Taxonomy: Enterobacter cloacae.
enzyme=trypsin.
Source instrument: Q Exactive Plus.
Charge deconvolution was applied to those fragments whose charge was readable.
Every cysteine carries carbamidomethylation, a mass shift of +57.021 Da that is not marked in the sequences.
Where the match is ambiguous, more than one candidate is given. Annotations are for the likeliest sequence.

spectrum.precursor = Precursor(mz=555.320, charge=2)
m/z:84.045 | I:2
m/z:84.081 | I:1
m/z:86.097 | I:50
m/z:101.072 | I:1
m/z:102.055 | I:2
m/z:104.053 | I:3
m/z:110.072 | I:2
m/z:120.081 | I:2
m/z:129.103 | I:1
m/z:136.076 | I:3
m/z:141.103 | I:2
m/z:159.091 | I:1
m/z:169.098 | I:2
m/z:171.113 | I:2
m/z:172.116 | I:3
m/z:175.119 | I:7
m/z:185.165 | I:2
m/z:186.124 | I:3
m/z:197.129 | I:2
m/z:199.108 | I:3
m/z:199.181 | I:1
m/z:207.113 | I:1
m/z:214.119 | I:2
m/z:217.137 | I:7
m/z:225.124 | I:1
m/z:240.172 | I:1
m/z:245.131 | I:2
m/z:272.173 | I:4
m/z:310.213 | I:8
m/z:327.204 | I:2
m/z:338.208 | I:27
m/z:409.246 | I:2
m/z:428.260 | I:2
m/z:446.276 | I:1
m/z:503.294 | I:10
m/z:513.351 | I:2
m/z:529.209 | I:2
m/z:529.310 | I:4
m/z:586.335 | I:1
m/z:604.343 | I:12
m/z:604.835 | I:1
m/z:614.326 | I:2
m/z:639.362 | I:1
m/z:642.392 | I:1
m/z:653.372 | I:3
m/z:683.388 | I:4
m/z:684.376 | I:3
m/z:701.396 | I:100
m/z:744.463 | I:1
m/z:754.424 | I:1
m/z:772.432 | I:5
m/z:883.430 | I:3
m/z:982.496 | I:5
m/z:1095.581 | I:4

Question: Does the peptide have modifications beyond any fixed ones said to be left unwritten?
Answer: Yes, the peptide carries cyclisation to pyroglutamate on the N-terminus.

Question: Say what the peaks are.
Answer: 175.119 y1+; 446.276 y4+; 503.294 y5+; 604.343 y6+; 701.396 y7+; 772.432 y8+; 225.124 b2+; 338.208 b3+; 409.246 b4+; 428.260 y4-H2O+; 586.335 y6-H2O+; 683.388 y7-H2O+; 754.424 y8-H2O+; 207.113 b2-H2O+; 84.045 a1+; 197.129 a2+; 310.213 a3+; 141.103 internal AP-CO; 169.098 internal AP; 171.113 internal PT-CO; 199.108 internal PT; 86.097 immonium L/I; 101.072 immonium Q

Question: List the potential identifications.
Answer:
  (-17.03)-QLLAPTGSIAR	99%

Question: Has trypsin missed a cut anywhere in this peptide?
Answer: None.